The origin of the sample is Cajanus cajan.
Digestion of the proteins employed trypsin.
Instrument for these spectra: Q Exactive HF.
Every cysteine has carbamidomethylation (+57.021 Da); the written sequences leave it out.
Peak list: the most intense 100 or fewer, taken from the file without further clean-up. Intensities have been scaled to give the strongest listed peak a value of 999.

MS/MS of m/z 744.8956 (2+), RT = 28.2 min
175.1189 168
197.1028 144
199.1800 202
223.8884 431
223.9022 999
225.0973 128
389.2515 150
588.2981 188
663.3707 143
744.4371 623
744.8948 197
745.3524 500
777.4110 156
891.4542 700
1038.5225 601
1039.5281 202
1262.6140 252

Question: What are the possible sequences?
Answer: LISHFNNHHTIR [very high]

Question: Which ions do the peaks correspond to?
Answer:
175.1189 → y1
389.2515 → y3
663.3707 → y5
777.4110 → y6
891.4542 → y7
1038.5225 → y8
588.2981 → y9 2+
1262.6140 → y10
199.1800 → a2
744.8948 → prec 2+
197.1028 → internal-SH-CO
225.0973 → internal-SH
1039.5281 → y8 iso1

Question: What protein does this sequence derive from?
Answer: UBA and UBX domain-containing protein At4g15410 family (KK1_017272, A0A151T6S8), residues 242 to 253.